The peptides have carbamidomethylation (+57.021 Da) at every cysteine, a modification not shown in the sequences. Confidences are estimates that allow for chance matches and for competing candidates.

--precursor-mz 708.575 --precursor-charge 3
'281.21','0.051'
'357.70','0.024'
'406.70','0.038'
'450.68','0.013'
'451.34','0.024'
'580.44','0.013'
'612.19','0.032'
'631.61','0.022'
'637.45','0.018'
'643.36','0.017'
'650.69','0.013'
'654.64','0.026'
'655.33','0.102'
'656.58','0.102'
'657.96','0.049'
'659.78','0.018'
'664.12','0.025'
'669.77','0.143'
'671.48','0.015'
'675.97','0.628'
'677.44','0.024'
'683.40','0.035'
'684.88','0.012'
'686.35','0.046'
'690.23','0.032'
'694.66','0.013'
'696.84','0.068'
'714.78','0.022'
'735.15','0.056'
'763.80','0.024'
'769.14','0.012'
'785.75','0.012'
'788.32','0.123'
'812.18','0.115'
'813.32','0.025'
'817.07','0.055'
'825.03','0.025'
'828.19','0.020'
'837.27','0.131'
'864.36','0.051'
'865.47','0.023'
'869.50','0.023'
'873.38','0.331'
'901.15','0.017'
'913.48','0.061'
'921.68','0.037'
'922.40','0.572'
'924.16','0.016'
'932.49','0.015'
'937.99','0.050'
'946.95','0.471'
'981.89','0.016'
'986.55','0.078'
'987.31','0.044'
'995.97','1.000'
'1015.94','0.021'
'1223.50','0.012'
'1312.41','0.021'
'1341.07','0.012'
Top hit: KEES(ph)EES(ph)EDDMGFGLFD
Confidence: 0.99
Other candidates: none
Modified residues: phosphorylation on S4 and phosphorylation on S7
Elemental formula: C82H120N18O42P2S
Calculated monoisotopic mass: 2122.7003 Da
Share of listed intensity explained: 81%
Protein: Large ribosomal subunit protein P1 (Rplp1, P47955)
Order not fixed by the main ion series: K1-E5, S7-D9, G14-L15
Fragment ions: 281.21 (y(2)), 357.70 (b(6)-H3PO4 2+), 406.70 (b(6) 2+), 451.34 (y(4)), 612.19 (b(9) 2+), 655.33 (y(6)), 669.77 (b(10) 2+), 675.97 (precursor-H3PO4 3+), 683.40 (b(5)), 686.35 (b(11)-H3PO4 2+), 714.78 (b(12)-H3PO4 2+), 735.15 (b(11) 2+), 763.80 (b(12) 2+), 788.32 (b(13)-H3PO4 2+), 812.18 (b(6)), 813.32 (b(6) isotope), 817.07 (b(14)-H3PO4 2+), 837.27 (b(13) 2+), 873.38 (b(15)-H3PO4 2+), 913.48 (b(15)-H2O 2+), 922.40 (b(15) 2+), 946.95 (b(16)-H3PO4 2+), 995.97 (b(16) 2+), 1312.41 (y(11))

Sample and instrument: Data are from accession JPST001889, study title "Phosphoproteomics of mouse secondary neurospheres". The biological material was derived from Mus musculus. Recorded for this sample: material: secondary neurospheres (neural stem cells). Protease for the digest: trypsin. Analysis was carried out on LTQ Orbitrap. Fragment tolerance: 0.5 m/z.